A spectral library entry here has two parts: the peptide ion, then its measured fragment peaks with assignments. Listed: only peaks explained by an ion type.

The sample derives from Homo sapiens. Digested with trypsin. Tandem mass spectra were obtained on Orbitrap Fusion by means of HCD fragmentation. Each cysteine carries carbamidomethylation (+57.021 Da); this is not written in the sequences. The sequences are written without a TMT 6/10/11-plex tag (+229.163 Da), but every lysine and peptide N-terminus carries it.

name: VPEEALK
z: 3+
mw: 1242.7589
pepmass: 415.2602
m_z: [230.1696, 301.2447, 329.2376, 356.1467, 376.2747, 489.3589, 527.3351, 555.3314, 560.3978, 656.3818, 684.3763, 727.4209, 755.4091]
height: [424, 134, 615, 37, 999, 346, 75, 260, 124, 83, 272, 38, 69]
label: ["cleaved tag", "a1", "b1", "int(PEE)", "y1", "y2", "a3", "b3", "y3", "a4", "b4", "a5", "b5"]
ID confidence: secure, 98%